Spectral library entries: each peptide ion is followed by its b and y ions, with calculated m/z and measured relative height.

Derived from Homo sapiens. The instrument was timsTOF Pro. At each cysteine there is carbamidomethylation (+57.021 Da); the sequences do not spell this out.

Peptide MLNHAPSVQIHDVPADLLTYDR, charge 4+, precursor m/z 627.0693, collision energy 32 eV
496.234	44 = b4
554.257	87 = y4
567.271	100 = b5
664.324	80 = b6
721.864	36 = b13^2
751.356	67 = b7
780.425	39 = y6
863.422	82 = b16^2

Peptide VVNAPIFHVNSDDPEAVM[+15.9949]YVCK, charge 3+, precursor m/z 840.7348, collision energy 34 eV
313.187	57 = b3
384.224	75 = b4
406.212	80 = y3
481.277	61 = b5
556.759	52 = y9^2
569.275	31 = y4
614.273	38 = y10^2
647.333	39 = b12^2
704.846	39 = b13^2
716.311	35 = y5
741.429	54 = b7
753.373	100 = b14^2
815.379	30 = y6
886.416	13 = y7
902.947	36 = b17^2
1015.459	79 = y8
1057.996	50 = b19^2
1068.990	95 = y18^2
1091.600	19 = b10
1104.509	36 = y19^2
1112.511	37 = y9
1161.530	50 = y20^2
1211.064	69 = y21^2
1293.659	27 = b12
1408.686	27 = b13
1429.597	25 = y12

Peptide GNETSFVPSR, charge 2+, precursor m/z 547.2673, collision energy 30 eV
301.114	15 = b3
359.204	100 = y3
458.272	20 = y4
605.341	34 = y5
636.262	15 = b6
692.373	34 = y6
735.331	17 = b7
793.420	59 = y7
832.384	17 = b8
922.463	32 = y8

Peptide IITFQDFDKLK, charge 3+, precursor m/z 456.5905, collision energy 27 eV
503.319	67 = y4
520.774	46 = y8^2
571.298	100 = y9^2
650.387	34 = y5
765.414	50 = y6
893.473	63 = y7
1040.541	43 = y8

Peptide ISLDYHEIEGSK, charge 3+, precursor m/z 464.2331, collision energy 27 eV
234.145	64 = y2
291.166	53 = y3
400.201	58 = y7^2
420.209	72 = y4
481.733	76 = y8^2
533.293	79 = y5
539.246	82 = y9^2
595.788	69 = y10^2
639.304	100 = y11^2
662.336	60 = y6
799.394	55 = y7
858.399	58 = b7
962.458	34 = y8
1077.485	72 = y9

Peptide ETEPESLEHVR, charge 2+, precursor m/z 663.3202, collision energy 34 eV
411.246	100 = y3
653.373	64 = y5
740.405	99 = y6
786.352	67 = b7
869.448	71 = y7
966.500	56 = y8
1052.453	90 = b9
1095.543	47 = y9

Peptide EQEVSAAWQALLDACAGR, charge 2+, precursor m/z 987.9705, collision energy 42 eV
463.208	8 = y4
486.219	65 = b4
534.245	76 = y5
573.251	100 = b5
644.289	77 = b6
649.272	67 = y6
762.356	63 = y7
875.440	62 = y8
901.405	83 = b8
946.477	35 = y9
1029.464	19 = b9
1074.536	61 = y10
1260.615	65 = y11
1331.652	52 = y12

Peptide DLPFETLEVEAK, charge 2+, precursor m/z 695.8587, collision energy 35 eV
473.239	52 = b4
575.304	66 = y5
688.388	41 = y6
789.435	57 = y7
816.414	100 = b7
918.478	81 = y8
1065.546	67 = y9
1162.599	55 = y10

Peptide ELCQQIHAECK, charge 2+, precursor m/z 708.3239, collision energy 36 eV
307.143	30 = y2
403.165	55 = b3
507.223	27 = y4
644.282	100 = y5
659.282	33 = b5
757.366	17 = y6
772.366	5 = b6
885.425	45 = y7
909.425	35 = b7
980.462	46 = b8
1013.483	30 = y8
1109.504	43 = b9
1173.514	41 = y9